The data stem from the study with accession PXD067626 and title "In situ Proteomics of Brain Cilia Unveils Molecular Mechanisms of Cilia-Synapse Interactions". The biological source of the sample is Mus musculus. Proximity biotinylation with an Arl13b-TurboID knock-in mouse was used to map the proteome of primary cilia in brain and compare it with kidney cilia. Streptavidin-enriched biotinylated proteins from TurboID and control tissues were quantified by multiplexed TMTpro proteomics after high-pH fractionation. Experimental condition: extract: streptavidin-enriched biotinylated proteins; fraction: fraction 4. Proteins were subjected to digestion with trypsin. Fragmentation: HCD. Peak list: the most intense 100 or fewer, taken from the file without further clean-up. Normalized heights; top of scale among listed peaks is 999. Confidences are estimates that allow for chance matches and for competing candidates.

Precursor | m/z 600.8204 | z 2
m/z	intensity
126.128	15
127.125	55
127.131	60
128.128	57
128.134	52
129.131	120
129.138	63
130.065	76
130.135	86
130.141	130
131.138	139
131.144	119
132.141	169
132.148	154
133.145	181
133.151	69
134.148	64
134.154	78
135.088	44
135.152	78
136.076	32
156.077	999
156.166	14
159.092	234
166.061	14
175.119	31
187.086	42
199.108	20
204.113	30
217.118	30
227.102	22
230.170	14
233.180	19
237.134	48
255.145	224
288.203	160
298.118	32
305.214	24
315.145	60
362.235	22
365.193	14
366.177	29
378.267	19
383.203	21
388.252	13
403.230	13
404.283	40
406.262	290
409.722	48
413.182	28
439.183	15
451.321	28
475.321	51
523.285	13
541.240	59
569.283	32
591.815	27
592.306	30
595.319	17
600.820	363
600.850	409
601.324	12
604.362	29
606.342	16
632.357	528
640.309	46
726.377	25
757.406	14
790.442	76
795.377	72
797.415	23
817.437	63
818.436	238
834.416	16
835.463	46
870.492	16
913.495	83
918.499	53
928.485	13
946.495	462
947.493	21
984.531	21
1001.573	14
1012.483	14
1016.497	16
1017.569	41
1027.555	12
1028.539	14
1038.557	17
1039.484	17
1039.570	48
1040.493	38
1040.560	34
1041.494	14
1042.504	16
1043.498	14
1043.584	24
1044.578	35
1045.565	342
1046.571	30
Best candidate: [TMTpro]-TPEWQVH, probability 95%
Mods: a TMTpro tag on the N-terminus
Chemical formula: C49[13C]7H82N12[15N]2O15
Monoisotopic mass: 1199.6260 Da
Precursor mass error: +0.2 ppm
Share of listed intensity explained: 78%
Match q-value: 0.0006
Protein: RasGAP-activating-like protein 1 (Rasal1, Q9Z268)
Location: 605-611
Taxon: Mus musculus
Neutral mass: 1199.626 Da
Cleavage: one end was not made by the enzyme
Order not shown by the fragments: P2-E3
Marked peaks: 156.077 y1, 255.145 y2, 383.203 y3, 569.283 y4, 795.377 y6, 406.262 b1, 632.357 b3, 818.436 b4, 946.495 b5, 1045.565 b6, 237.134 y2-H2O, 365.193 y3-H2O, 366.177 y3-NH3, 928.485 b5-H2O, 1027.555 b6-H2O, 1028.539 b6-NH3, 378.267 a1, 475.321 a2, 604.362 a3, 790.442 a4, 918.499 a5, 1017.569 a6, 591.815 prec-H2O++, 592.306 prec-NH3++, 600.820 prec++, 199.108 int(PE-CO), 227.102 int(PE), 315.145 int(WQ), 413.182 int(PEW), 541.240 int(PEWQ), 640.309 int(PEWQV), 159.092 immonium W, 305.214 cleaved tag, 126.128 tag reporter, 127.125 tag reporter, 127.131 tag reporter, 128.128 tag reporter, 128.134 tag reporter, 129.131 tag reporter, 129.138 tag reporter, 130.135 tag reporter, 130.141 tag reporter, 131.138 tag reporter, 131.144 tag reporter, 132.141 tag reporter, 132.148 tag reporter, 133.145 tag reporter, 133.151 tag reporter, 134.148 tag reporter, 134.154 tag reporter, 135.152 tag reporter, 601.324 prec++ 13C, 947.493 b5 13C, 1046.571 b6 13C